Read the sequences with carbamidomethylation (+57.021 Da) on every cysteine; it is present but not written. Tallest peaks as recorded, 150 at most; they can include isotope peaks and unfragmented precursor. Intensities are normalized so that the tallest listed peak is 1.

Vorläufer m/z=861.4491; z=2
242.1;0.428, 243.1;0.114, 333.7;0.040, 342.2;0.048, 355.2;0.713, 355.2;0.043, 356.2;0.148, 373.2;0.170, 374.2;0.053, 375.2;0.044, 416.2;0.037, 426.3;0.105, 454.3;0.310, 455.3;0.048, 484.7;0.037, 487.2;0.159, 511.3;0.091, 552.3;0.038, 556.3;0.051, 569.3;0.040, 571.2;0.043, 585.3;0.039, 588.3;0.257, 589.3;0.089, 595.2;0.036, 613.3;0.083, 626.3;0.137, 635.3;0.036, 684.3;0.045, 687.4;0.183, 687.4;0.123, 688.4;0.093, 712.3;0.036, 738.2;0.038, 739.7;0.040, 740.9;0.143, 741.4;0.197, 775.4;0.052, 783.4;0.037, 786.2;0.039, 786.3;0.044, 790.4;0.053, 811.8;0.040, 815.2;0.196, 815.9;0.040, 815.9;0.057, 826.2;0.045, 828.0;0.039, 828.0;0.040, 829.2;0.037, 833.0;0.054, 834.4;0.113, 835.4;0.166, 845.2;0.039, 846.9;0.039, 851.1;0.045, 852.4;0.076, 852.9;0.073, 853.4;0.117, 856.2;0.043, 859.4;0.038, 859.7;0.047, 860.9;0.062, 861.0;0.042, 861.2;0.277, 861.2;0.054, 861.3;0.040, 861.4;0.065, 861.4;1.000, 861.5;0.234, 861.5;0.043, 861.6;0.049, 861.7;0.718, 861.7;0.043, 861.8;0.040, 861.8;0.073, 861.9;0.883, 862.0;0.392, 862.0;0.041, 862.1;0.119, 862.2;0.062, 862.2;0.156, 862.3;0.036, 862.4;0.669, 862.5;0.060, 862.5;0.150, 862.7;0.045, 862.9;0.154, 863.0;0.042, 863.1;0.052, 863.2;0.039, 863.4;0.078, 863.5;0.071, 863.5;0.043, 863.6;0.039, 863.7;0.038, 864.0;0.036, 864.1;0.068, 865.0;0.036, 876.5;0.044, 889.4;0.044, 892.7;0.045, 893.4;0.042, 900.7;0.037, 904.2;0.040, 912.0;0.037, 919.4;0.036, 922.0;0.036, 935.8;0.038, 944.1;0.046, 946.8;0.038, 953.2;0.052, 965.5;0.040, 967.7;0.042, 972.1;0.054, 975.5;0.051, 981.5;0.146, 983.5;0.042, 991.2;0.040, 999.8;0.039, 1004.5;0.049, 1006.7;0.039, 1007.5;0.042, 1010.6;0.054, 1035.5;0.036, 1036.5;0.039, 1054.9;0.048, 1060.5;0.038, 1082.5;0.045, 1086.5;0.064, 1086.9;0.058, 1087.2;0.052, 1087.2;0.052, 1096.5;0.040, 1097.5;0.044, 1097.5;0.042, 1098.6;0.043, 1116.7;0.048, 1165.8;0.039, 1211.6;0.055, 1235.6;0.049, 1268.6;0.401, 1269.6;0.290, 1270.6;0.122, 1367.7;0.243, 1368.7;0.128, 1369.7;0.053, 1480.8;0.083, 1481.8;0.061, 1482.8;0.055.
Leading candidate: IQIVGDDFFVTNPTR
Estimated probability: 99%
Formula: C78H120N20O24
Calculated mass: 1720.8784 Da
Mass error: +3.0 ppm
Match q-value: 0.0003
From protein: phosphopyruvate hydratase (eno02, Q9LEK7)
Precursor neutral mass: 1720.884 Da
Peak assignments: 242.1 = b2+, 355.2 = b3+, 373.2 = y3+, 374.2 = y3+ isotope, 426.3 = a4+, 454.3 = b4+, 455.3 = b4+ isotope, 487.2 = y4+, 511.3 = b5+, 571.2 = y5-NH3+, 588.3 = y5+, 589.3 = y5+ isotope, 626.3 = b6+, 687.4 = y6+, 740.9 = y13++, 741.4 = b7+, 834.4 = y7+, 852.4 = parent-H2O++, 981.5 = y8+, 1007.5 = a9+, 1035.5 = b9+, 1096.5 = y9+, 1211.6 = y10+, 1235.6 = b11+, 1268.6 = y11+, 1269.6 = y11+ isotope, 1367.7 = y12+, 1368.7 = y12+ isotope, 1480.8 = y13+, 1481.8 = y13+ isotope

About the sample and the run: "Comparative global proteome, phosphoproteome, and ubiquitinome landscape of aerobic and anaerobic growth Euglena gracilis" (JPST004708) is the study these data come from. Source species: Euglena gracilis. For digestion, trypsin was used. Expect fragment mass errors of up to 0.5 m/z.